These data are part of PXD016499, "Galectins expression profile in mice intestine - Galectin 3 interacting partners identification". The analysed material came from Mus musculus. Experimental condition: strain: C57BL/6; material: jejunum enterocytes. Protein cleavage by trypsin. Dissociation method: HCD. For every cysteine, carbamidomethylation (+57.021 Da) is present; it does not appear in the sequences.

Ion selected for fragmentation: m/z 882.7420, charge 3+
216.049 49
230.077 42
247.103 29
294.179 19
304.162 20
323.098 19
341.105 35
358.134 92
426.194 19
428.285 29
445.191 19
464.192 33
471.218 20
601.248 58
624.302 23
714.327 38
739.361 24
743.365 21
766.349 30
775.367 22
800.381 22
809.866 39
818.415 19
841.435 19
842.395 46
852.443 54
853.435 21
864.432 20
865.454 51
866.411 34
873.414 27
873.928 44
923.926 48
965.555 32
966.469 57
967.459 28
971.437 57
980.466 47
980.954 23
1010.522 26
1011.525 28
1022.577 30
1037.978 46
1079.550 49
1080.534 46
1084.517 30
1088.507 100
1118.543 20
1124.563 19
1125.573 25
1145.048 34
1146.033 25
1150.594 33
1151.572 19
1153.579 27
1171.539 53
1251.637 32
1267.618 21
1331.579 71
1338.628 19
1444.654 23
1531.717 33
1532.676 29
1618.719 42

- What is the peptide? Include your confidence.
  DNQLTDLDLSSLCSLEQLHCER (very high)

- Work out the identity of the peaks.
  y18²⁺ = 1088.51 | b3 = 358.13 | y10 = 1331.58 | y4 = 601.25 | y7 = 971.44 | y9 = 1171.54 | y15²⁺ = 923.93 | y16²⁺ = 980.47 | y6 = 842.40 | y17²⁺ = 1037.98 | b2 = 230.08 | y13 = 1618.72 | y13²⁺ = 809.87 | y5 = 714.33 | b3-NH3 = 341.11 | y14²⁺ = 866.41 | y19²⁺ = 1145.05 | y12 = 1531.72 | y3 = 464.19 | y12²⁺ = 766.35 | y8 = 1084.52 | y11 = 1444.65 | b7 = 800.38 | y2 = 304.16 | b4 = 471.22 | TDLD internal = 445.19